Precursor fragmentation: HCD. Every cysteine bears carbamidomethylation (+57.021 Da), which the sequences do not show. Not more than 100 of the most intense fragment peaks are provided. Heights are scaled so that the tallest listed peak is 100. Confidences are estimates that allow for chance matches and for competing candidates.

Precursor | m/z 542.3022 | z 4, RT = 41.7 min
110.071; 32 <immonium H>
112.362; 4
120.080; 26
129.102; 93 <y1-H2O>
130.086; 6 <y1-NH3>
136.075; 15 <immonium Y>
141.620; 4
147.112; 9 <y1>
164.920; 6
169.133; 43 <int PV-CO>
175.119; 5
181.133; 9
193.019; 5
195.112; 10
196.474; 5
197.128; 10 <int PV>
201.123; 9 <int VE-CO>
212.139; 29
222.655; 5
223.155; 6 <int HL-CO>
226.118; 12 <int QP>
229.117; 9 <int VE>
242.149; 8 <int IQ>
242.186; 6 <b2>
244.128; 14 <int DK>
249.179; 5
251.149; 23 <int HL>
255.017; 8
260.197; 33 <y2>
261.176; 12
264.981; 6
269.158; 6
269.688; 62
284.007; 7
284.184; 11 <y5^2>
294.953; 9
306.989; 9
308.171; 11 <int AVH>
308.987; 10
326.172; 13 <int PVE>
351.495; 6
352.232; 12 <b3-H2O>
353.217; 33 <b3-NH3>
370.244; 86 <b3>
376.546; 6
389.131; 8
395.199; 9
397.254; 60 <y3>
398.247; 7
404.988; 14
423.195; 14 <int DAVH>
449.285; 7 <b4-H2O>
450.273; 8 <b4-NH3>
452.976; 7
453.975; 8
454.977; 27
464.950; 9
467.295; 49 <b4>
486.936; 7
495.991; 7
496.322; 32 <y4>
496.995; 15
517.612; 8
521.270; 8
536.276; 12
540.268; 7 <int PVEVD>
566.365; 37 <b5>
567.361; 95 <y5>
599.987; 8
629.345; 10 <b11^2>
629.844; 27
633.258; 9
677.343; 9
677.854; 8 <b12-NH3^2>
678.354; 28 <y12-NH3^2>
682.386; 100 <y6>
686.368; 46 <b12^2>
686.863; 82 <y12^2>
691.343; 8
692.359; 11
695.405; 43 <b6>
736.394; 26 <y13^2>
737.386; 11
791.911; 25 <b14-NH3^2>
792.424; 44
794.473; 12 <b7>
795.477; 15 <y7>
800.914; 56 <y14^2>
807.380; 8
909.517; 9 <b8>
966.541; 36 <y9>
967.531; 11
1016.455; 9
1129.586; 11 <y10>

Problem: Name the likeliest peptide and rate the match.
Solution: KIQPVEVDKYGNIDAVHLK 99%

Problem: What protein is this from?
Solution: Glycine dehydrogenase (decarboxylating), mitochondrial (GLDC, P23378), residues 664 to 682.